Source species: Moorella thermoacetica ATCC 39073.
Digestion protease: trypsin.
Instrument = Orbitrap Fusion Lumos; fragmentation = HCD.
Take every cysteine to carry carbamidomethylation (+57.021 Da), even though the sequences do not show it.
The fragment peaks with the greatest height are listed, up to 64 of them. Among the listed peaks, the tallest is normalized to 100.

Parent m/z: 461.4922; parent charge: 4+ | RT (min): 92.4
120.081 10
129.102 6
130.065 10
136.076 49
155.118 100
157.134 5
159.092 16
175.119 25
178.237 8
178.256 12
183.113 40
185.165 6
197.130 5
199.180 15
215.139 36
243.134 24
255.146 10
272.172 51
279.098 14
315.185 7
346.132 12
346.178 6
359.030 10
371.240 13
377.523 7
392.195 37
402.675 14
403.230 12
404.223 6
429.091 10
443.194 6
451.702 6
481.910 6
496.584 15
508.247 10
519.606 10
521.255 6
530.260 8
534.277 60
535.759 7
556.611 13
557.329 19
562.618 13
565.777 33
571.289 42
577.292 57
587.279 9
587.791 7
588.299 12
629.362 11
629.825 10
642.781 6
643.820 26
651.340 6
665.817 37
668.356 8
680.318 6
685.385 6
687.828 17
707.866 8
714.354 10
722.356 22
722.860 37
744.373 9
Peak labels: 175.12 [y1+ +R]; 272.17 [y2+ +P]; 371.24 [y3+ +V]; 685.39 [y5+ +QW]; 687.83 [y12++]; 744.37 [y13++ +I]; 243.13 [b2+ +IE]; 255.15 [y2-NH3+]; 668.36 [y5-NH3+]; 215.14 [a2+]; 159.09 [immonium W]
Rank 1: IELIAEPGPTVQWVPR plus a calcium ion in place of two protons (+37.947 Da), site not determined
Probability correct: 90%
Other possibilities: none
Neutral mass: 1841.940 Da